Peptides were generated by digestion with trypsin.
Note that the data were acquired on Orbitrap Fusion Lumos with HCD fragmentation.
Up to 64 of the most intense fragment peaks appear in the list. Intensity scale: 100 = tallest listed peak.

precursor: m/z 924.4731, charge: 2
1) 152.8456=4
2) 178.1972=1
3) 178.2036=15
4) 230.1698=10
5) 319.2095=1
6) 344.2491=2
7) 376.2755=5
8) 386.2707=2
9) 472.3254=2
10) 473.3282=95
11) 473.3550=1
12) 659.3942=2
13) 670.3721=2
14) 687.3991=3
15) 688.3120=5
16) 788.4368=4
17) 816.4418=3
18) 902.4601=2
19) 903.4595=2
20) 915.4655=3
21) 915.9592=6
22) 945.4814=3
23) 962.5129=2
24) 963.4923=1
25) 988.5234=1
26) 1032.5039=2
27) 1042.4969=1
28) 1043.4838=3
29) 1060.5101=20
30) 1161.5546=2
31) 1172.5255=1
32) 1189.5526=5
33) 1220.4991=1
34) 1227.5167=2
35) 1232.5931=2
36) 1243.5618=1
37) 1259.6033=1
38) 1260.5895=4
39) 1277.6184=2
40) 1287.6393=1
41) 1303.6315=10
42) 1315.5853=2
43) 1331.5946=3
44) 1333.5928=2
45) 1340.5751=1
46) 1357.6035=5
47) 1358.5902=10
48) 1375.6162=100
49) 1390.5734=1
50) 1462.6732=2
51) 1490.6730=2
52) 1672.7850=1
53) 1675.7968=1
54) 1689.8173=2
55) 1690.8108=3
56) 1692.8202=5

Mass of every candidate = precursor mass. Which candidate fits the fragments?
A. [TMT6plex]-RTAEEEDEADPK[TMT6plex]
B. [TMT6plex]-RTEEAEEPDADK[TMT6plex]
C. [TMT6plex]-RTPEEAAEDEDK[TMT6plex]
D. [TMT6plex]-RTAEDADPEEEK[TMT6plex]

A, sequence [TMT6plex]-RTAEEEDEADPK[TMT6plex].

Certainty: confident
Fragment ions: 230.1698 [whole tag], 376.2755 [y1], 386.2707 [b1], 473.3282 [y2], 659.3942 [y4], 670.3721 [b4-17], 687.3991 [b4], 688.3120 [b10(2+)], 788.4368 [y5], 816.4418 [b5], 903.4595 [y6], 915.4655 [precursor-18(2+)], 915.9592 [precursor-17(2+)], 945.4814 [b6], 1032.5039 [y7], 1042.4969 [b7-18], 1043.4838 [b7-17], 1060.5101 [b7], 1161.5546 [y8], 1172.5255 [b8-17], 1189.5526 [b8], 1232.5931 [a9], 1243.5618 [b9-17], 1260.5895 [b9], 1357.6035 [b10-18], 1358.5902 [b10-17], 1375.6162 [b10], 1462.6732 [y11]